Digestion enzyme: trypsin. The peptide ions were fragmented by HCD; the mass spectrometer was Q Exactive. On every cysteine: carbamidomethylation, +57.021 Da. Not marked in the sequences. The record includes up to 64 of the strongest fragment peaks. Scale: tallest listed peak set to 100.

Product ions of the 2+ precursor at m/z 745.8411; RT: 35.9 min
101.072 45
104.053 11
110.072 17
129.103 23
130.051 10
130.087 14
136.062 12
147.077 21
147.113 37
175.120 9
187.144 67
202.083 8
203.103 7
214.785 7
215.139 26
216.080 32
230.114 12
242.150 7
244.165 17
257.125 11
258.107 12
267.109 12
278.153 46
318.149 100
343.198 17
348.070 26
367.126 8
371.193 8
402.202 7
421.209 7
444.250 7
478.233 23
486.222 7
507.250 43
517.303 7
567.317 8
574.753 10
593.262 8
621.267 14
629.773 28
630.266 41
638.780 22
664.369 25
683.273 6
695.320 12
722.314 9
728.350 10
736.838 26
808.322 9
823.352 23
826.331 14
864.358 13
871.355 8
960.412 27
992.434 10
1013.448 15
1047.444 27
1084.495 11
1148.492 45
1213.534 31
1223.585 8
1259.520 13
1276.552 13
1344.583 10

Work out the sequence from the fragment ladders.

From precursor m/z 745.8411 and charge 2+, the neutral mass comes to 1489.668 Da.

y series from the C-terminal end, starting value H2O + H+ (19.018):
y1 147.113: +128.095 = K
y2 278.153: +131.040 = M
y4 478.233: +200.080 = a gap that may be A + E (this step gives no order)
y5 593.262: +115.029 = D
y7 823.352: +230.090 = a gap that may be E + T, or M + V (this step gives no order)
y8 960.412: +137.060 = H
y9 1047.444: +87.032 = S
y10 1148.492: +101.048 = T
y11 1276.552: +128.060 = Q
From: last y ion; to: whole peptide (MH+); difference: 214.12 = a gap that may be L/I + T (this step gives no order)

b ions, from the N-terminus, starting at a proton (1.007):
b2 215.139: +214.132 = a gap that may be L/I + T (this step gives no order)
b3 343.198: +128.059 = Q
b4 444.250: +101.052 = T
b? 1013.448: +569.198 = a gap, not read here
b? 1084.495: +71.047 = A
b? 1213.534: +129.039 = E
b? 1344.583: +131.049 = M
Last b ion to MH+ minus water: 128.08 = K

These singly charged ions give only part of the sequence: [gap 214.132]QTSH[gap 230.090]DAEMK.

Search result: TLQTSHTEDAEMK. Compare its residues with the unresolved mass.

214.132 = TL (calculated 214.132)
230.090 = TE (calculated 230.090)
Total: 1489.672 Da calculated, 1489.668 Da from the precursor.

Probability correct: 0.99
Matched peaks: 101.072 -> imm(Q) | 104.053 -> imm(M) | 110.072 -> imm(H) | 129.103 -> y1-H2O | 130.087 -> y1-NH3 | 147.113 -> y1 | 187.144 -> a2 | 215.139 -> b2 | 230.114 -> internal-QT | 242.150 -> internal-LQ | 278.153 -> y2 | 343.198 -> b3 | 444.250 -> b4 | 478.233 -> y4 | 574.753 -> y10(2+) | 593.262 -> y5 | 629.773 -> y11-H2O(2+) | 630.266 -> y11-NH3(2+) | 638.780 -> y11(2+) | 695.320 -> y12(2+) | 736.838 -> precursor-H2O(2+) | 823.352 -> y7 | 960.412 -> y8 | 1013.448 -> b9 | 1047.444 -> y9 | 1084.495 -> b10 | 1148.492 -> y10 | 1213.534 -> b11 | 1259.520 -> y11-NH3 | 1276.552 -> y11 | 1344.583 -> b12